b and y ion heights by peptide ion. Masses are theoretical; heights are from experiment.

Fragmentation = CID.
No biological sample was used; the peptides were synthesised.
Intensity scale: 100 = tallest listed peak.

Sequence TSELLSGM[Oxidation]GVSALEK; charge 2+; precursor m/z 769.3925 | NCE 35
276.155	6	y2
318.130	5	b3
389.239	11	y3
425.721	6	y8²⁺
431.214	15	b4
454.231	5	y9²⁺
460.277	12	y4
497.747	5	y10²⁺
544.298	21	b5
547.309	46	y5
554.289	6	y11²⁺
610.831	12	y12²⁺
631.330	14	b6
646.377	15	y6
675.353	13	y13²⁺
688.351	10	b7
703.398	30	y7
718.869	14	y14²⁺
835.387	10	b8
850.434	15	y8
892.408	12	b9
907.455	60	y9
991.477	25	b10
994.487	100	y10
1078.509	5	b11
1107.571	36	y11
1149.546	7	b12
1220.656	9	y12
1262.630	11	b13
1391.672	7	b14

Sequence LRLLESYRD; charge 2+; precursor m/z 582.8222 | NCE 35
270.192	14	b2
383.277	7	b3
453.209	7	y3
496.361	21	b4
516.303	100	b8²⁺
526.280	90	y8²⁺
540.241	55	y4
625.403	62	b5
669.284	17	y5
712.435	14	b6
782.368	24	y6
875.499	24	b7
895.452	59	y7

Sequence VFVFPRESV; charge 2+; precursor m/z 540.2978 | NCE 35
247.144	70	b2
346.213	37	b3
417.229	16	y7²⁺
481.758	8	b8²⁺
490.262	10	y4
493.281	22	b4
587.315	61	y5
590.334	2	b5
734.383	88	y6
833.452	100	y7
875.477	1	b7
980.520	2	y8

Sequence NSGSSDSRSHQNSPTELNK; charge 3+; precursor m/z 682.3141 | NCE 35
202.082	3	b2
259.104	2	b3
261.156	3	y2
346.136	3	b4
374.240	6	y3
503.282	1	y4
508.213	7	b10²⁺
515.762	4	y9²⁺
548.195	4	b6
572.242	19	b11²⁺
584.291	3	y10²⁺
604.330	2	y5
627.807	3	y11²⁺
629.264	11	b12²⁺
672.780	7	b13²⁺
701.383	16	y6
705.858	3	y12²⁺
749.374	31	y13²⁺
771.830	2	b15²⁺
788.415	11	y7
791.328	2	b8
806.887	15	y14²⁺
836.351	15	b16²⁺
850.403	38	y15²⁺
878.360	3	b9
892.893	14	b17²⁺
893.919	40	y16²⁺
902.458	18	y8
922.430	100	y17²⁺
949.915	20	b18²⁺
965.946	14	y18²⁺
1015.419	9	b10
1030.516	5	y9

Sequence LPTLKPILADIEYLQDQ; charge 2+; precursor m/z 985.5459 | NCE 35
312.192	1	b3
390.162	11	y3
425.276	4	b4
438.799	1	b8²⁺
503.246	13	y4
553.371	16	b5
588.374	3	b11²⁺
650.424	5	b6
652.895	8	b12²⁺
666.309	17	y5
734.427	9	b13²⁺
763.508	18	b7
773.412	4	y13²⁺
790.969	9	b14²⁺
795.352	10	y6
829.954	4	y14²⁺
854.998	23	b15²⁺
876.592	21	b8
880.477	4	y15²⁺
908.436	12	y7
912.511	100	b16²⁺
929.004	14	y16²⁺
947.629	25	b9
1023.463	4	y8
1062.656	20	b10
1094.500	7	y9
1175.740	25	b11
1207.584	6	y10
1304.782	33	b12
1417.721	17	y12
1467.846	32	b13
1545.816	4	y13
1580.930	28	b14
1708.988	5	b15

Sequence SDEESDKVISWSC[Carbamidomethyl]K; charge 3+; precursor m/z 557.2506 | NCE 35
203.066	7	b2
290.631	2	y4²⁺
307.143	2	y2
332.109	4	b3
334.147	20	y5²⁺
390.689	18	y6²⁺
394.175	18	y3
396.156	2	b7²⁺
440.223	2	y7²⁺
445.691	15	b8²⁺
461.151	5	b4
502.233	30	b9²⁺
504.271	3	y8²⁺
545.749	20	b10²⁺
548.183	13	b5
580.255	29	y4
605.300	13	y10²⁺
638.788	5	b11²⁺
663.210	2	b6
667.287	100	y5
669.822	18	y11²⁺
682.304	2	b12²⁺
734.343	64	y12²⁺
762.320	3	b13²⁺
780.371	19	y6
791.305	12	b7
879.439	1	y7
890.374	42	b8
1003.458	10	b9
1090.490	2	b10

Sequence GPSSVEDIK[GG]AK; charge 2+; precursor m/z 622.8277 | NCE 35
218.150	7	y2
242.114	7	b3
329.146	5	b4
428.214	14	b5
458.759	2	y7²⁺
460.288	33	y3
502.275	7	y8²⁺
514.256	3	b9²⁺
545.791	15	y9²⁺
557.257	10	b6
573.372	22	y4
594.317	18	y10²⁺
672.284	9	b7
688.399	39	y5
785.368	13	b8
817.441	100	y6
916.510	23	y7
1003.542	23	y8
1027.505	13	b9
1090.574	12	y9
1098.543	13	b10

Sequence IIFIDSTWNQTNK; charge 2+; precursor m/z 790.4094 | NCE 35
227.175	5	b2
261.156	12	y2
362.203	20	y3
374.244	35	b3
487.328	16	b4
489.736	6	y8²⁺
490.262	20	y4
547.249	1	y9²⁺
602.355	32	b5
603.791	10	y10²⁺
604.305	63	y5
677.325	100	y11²⁺
689.387	11	b6
733.867	11	y12²⁺
891.432	31	y7
976.514	26	b8
978.464	51	y8
1090.557	15	b9
1093.491	88	y9
1206.575	39	y10
1218.615	28	b10
1319.663	14	b11
1353.643	56	y11
1433.706	7	b12